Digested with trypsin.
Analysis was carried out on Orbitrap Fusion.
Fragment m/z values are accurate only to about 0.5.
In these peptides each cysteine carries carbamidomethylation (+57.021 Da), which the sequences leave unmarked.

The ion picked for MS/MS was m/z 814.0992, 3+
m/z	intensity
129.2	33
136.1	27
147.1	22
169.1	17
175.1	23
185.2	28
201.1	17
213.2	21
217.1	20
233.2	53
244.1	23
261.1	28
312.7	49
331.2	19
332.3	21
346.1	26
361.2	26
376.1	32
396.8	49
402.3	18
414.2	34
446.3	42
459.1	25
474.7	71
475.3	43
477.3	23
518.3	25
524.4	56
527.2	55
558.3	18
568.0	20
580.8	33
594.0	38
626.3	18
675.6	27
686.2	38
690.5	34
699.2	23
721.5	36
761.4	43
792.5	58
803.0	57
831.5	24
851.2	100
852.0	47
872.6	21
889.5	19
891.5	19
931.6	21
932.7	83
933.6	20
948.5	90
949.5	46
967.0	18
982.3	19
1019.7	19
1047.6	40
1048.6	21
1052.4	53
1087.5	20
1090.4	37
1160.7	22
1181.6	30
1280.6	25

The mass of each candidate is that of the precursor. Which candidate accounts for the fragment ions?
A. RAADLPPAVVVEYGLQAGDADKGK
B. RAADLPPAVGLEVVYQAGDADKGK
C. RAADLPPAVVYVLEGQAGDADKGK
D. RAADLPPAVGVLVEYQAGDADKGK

D, which is RAADLPPAVGVLVEYQAGDADKGK.

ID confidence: 0.99
What each peak is: 129.2 is a(1), 136.1 is imm. Y, 147.1 is y(1), 312.7 is b(6) 2+, 332.3 is y(3), 361.2 is b(7) 2+, 396.8 is b(8) 2+, 414.2 is b(4), 446.3 is b(9) 2+, 474.7 is b(10) 2+, 518.3 is y(5), 524.4 is b(11) 2+, 580.8 is b(12) 2+, 690.5 is y(7), 721.5 is b(7), 761.4 is y(8), 792.5 is b(8), 831.5 is b(16)-H2O 2+, 889.5 is y(9), 891.5 is b(9), 948.5 is b(10), 949.5 is b(10) M+1, 1047.6 is b(11), 1048.6 is b(11) M+1, 1052.4 is y(10), 1160.7 is b(12), 1181.6 is y(11), 1280.6 is y(12)